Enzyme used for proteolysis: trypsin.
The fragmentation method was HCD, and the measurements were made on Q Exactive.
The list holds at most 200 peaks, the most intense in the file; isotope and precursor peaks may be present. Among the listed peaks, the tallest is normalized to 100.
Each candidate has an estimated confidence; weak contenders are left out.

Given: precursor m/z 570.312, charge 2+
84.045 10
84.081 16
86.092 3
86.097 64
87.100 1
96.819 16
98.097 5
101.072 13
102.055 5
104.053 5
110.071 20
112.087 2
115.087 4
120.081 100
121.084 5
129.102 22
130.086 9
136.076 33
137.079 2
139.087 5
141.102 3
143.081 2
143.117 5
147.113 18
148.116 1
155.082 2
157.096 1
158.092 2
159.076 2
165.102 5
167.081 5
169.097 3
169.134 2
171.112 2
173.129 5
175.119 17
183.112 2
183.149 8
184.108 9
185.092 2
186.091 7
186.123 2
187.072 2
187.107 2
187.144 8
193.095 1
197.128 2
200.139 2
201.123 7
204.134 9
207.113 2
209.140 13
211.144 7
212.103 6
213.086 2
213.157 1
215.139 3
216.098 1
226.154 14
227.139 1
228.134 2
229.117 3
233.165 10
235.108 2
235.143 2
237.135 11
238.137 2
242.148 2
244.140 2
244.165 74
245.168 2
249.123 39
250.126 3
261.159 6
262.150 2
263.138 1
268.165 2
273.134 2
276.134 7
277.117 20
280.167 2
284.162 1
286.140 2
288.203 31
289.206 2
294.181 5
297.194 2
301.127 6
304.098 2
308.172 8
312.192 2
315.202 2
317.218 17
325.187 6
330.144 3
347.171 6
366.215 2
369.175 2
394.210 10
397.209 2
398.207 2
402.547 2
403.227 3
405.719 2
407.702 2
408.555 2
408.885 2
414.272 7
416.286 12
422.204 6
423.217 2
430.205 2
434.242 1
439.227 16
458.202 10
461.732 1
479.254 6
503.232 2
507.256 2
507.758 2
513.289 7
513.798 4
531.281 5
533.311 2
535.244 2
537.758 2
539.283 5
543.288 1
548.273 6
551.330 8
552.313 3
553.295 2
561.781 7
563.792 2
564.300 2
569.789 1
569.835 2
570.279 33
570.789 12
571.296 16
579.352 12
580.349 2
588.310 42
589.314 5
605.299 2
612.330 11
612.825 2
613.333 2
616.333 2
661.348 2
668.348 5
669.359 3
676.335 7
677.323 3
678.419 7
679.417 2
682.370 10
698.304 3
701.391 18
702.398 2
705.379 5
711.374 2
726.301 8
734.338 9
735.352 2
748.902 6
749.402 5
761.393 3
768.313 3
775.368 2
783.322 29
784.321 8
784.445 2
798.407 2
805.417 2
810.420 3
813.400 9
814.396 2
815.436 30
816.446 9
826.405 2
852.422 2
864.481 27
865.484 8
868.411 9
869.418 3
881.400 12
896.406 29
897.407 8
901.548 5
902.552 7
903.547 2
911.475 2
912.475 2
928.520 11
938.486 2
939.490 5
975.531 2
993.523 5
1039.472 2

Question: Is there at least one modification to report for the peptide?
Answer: Yes, namely carbamidomethylation on the N-terminus.

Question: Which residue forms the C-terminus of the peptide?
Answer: That is arginine (R).

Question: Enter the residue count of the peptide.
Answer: 10 residues in total.

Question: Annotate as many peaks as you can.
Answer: 175.119 = y1, 288.203 = y2, 403.227 = y3, 588.310 = y5, 701.391 = y6, 815.436 = y7, 928.520 = y8, 513.289 = y9 2+, 212.103 = b2, 325.187 = b3, 439.227 = b4, 552.313 = b5, 852.422 = b8, 158.092 = y1-NH3, 798.407 = y7-NH3, 422.204 = b4-NH3, 184.108 = a2, 297.194 = a3, 84.045 = Q-NH3 immonium, 86.097 = L/I immonium, 101.072 = Q immonium, 112.087 = R-NH3 immonium, 87.100 = L/I immonium isotope, 289.206 = y2 isotope, 589.314 = y5 isotope, 702.398 = y6 isotope, 816.446 = y7 isotope

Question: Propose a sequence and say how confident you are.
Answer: [Carbamidomethyl]-GPLNIGQDLR
Assignment confidence: 85%
Alternatives: none

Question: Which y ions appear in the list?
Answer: y1, y2, y3, y5, y6, y7, y8 and y9.